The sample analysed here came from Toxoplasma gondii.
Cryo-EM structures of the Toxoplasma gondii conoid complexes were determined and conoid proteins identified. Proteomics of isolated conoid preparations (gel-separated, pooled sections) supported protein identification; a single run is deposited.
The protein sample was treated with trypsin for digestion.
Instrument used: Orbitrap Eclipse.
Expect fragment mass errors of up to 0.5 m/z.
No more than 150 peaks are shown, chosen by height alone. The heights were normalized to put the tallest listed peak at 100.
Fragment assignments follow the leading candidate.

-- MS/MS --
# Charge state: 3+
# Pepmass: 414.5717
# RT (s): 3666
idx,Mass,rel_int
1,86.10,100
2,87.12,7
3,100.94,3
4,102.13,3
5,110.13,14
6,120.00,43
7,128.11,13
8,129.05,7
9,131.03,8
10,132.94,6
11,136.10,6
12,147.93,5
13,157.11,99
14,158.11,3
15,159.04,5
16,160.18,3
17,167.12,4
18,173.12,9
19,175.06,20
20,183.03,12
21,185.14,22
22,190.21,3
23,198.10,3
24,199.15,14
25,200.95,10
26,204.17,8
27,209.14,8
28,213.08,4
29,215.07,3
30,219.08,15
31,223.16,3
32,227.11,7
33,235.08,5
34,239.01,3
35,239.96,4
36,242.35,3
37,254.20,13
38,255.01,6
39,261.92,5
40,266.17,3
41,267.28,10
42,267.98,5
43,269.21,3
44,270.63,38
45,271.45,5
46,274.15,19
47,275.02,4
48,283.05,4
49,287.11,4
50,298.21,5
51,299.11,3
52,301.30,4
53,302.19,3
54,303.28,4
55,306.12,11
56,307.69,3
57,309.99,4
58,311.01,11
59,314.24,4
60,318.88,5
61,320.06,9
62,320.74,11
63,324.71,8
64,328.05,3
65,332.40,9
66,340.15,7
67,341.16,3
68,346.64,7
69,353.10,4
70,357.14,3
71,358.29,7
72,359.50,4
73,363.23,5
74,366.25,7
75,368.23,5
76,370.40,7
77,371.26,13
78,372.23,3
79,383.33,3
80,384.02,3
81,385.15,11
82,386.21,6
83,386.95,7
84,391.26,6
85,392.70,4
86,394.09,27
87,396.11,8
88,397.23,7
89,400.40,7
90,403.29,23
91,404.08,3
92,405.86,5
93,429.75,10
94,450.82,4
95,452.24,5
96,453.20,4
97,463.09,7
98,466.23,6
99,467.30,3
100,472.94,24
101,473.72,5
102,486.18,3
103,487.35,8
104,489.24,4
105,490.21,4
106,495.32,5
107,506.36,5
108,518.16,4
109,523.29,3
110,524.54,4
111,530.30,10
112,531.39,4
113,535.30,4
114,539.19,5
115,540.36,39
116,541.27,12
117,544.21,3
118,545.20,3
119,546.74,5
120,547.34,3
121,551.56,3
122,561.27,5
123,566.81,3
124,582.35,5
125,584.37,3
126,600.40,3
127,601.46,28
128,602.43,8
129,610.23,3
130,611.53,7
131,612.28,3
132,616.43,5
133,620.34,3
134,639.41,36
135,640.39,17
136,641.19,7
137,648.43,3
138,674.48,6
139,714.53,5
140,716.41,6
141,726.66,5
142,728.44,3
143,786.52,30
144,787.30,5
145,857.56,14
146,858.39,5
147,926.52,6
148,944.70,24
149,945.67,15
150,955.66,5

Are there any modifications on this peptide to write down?
No, there is none to report.

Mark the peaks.
175.06 (y1 +R); 274.15 (y2 +V); 403.29 (y3 +E); 540.36 (y4 +H); 270.63 (y4^2); 639.41 (y5 +V); 786.52 (y6 +F); 394.09 (y6^2); 857.56 (y7 +A); 472.94 (y8^2 +S); 185.14 (b2 +AL); 298.21 (b3 +L); 157.11 (a2 or y1-H2O); 86.10 (L/I immonium); 110.13 (H immonium); 120.00 (F immonium); 541.27 (y4 iso1); 640.39 (y5 iso1); 858.39 (y7 iso1)

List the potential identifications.
ALLSAFVHEVR
Estimated probability: 0.99

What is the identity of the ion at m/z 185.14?
That peak, m/z 185.14, is b2: the first 2 residues (AL), charge 1+.

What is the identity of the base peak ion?
The annotation at m/z 86.10 is L/I immonium, which stands for the immonium ion of leucine or isoleucine.

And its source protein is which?
Uncharacterized protein (TGME49_272155, S8GJ81), residues 4211 to 4221.

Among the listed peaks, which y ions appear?
y1, y2, y3, y4, y5, y6, y7 and y8.